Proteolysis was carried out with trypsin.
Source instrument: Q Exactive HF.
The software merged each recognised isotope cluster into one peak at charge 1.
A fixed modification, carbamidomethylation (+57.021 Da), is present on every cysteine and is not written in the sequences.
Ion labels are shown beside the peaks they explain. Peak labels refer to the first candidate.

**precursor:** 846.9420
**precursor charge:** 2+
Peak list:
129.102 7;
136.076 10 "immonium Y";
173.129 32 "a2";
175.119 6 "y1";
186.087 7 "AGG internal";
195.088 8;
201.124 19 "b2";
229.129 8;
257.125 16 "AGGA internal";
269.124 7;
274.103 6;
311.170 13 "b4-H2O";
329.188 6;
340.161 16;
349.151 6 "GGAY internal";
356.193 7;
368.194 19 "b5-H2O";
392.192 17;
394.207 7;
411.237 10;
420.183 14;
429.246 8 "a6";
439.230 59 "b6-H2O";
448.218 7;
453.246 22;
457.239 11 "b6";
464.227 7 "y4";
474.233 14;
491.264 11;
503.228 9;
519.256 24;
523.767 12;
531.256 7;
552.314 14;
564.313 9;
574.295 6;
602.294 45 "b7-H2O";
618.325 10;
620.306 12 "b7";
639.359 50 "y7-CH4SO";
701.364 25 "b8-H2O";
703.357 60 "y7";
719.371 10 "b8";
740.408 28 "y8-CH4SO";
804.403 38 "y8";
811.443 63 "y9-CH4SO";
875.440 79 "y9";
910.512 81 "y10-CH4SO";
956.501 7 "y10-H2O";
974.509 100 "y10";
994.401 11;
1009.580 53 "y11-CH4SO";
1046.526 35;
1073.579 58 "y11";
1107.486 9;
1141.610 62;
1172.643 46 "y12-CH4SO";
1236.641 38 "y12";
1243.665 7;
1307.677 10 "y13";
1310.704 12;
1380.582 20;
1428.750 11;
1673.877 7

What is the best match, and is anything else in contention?
TVAGGAYVVATPAAAAM[Oxidation]R - 99%

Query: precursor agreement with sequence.
Using the theoretical m/z of 846.9405, one obtains an error of +1.7 ppm.

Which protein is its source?
60S ribosomal protein L43 (BJF96_g9967, A0A2J8BPJ5), residues 63 to 80.

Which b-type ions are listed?
b2, b6, b7 and b8.

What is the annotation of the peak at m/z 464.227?
The ion at m/z 464.227 is y4, corresponding to the last 4 residues (AAMR), charge 1+.